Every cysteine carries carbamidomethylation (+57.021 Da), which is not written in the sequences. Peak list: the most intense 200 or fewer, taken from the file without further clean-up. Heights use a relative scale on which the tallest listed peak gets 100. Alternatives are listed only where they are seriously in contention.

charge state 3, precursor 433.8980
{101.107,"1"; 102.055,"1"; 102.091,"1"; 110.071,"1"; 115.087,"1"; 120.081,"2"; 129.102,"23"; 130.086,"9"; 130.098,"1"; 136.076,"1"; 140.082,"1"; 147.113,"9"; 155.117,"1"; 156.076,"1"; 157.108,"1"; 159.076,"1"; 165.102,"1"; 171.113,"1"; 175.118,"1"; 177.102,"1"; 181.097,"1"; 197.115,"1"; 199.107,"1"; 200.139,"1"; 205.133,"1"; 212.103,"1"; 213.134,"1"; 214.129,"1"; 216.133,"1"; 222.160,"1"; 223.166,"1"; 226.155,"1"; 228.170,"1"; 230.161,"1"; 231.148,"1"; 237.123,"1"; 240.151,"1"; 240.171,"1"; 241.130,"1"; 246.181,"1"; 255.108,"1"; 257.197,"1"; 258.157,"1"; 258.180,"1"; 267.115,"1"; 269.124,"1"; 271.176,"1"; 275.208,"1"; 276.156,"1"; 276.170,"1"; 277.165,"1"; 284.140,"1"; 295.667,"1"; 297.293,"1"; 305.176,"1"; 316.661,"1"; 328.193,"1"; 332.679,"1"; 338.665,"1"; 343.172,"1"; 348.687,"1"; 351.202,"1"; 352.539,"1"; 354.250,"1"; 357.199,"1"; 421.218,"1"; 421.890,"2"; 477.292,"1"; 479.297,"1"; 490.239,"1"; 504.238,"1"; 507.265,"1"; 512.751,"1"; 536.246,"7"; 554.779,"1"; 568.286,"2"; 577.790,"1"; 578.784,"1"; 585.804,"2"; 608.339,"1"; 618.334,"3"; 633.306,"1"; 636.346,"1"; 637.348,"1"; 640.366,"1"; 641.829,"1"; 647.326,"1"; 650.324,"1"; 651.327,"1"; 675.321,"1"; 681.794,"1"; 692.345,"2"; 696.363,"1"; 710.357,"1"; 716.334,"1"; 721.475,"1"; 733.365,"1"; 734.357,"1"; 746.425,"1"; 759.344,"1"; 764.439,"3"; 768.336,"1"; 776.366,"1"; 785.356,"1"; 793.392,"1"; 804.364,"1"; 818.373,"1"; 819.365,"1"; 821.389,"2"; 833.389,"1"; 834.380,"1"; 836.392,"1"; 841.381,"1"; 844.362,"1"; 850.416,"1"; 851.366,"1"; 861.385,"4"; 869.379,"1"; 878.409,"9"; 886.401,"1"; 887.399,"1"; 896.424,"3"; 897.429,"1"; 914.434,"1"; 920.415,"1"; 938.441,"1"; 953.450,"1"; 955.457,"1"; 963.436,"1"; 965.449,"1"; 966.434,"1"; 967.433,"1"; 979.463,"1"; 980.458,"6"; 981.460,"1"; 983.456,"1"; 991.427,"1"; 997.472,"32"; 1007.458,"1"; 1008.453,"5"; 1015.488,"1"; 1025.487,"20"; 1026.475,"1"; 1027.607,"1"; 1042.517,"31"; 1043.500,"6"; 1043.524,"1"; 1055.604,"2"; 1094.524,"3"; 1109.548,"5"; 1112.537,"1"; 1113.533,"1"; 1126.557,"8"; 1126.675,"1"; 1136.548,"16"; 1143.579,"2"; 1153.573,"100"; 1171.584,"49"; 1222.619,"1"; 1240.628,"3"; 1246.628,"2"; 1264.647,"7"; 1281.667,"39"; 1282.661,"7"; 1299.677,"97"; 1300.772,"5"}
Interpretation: RTYDREGFKK 0.99
Modifications: none
Calculated mass: 1298.6731 Da
Mass error: -0.7 ppm
Matched intensity: 58%
Backbone bonds with an ion: 9 of 9
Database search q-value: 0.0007
Fragment assignments: 1153.573 -> b9, 1299.677 -> precursor, 129.102 -> y1-H2O, 1025.487 -> b8, 1136.548 -> b9-NH3, 130.086 -> y1-NH3, 147.113 -> y1, 878.409 -> b7, 1126.557 -> y9-NH3, 536.246 -> b4, 1008.453 -> b8-NH3, 861.385 -> b7-NH3, 764.439 -> y6, 692.345 -> b5, 1143.579 -> y9, 120.081 -> imm(F), 821.389 -> b6, 568.286 -> b9-H2O^2, 675.321 -> b5-NH3, 793.392 -> a6, 850.416 -> a7, 804.364 -> b6-NH3, 421.218 -> b3, 275.208 -> y2, 490.239 -> int REGF, 479.297 -> y4, 101.107 -> imm(K), 608.339 -> y5, 276.170 -> int FK, 257.197 -> y2-H2O, 746.425 -> y6-H2O, 258.157 -> b2, 504.238 -> b8-H2O^2, 136.076 -> imm(Y), 241.130 -> b2-NH3, 102.055 -> imm(E), 258.180 -> y2-NH3, 295.667 -> y5-H2O^2, 230.161 -> a2, 343.172 -> int REG, 240.151 -> y4^2

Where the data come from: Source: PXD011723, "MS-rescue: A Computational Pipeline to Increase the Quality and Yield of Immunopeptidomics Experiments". Source species: Homo sapiens. Experimental condition: strain: Jurkat; material: cells; health: T-cell acute lymphoblastic leukemia; treatment: lysis with sodium deoxycholate; dose: 0.25% (w/v); extract: HLA class I immunoprecipitation (W6/32); fraction: pooled odd fractions. Take into account that no protease digestion was applied to these peptides. The instrument in this experiment was Orbitrap Fusion Lumos.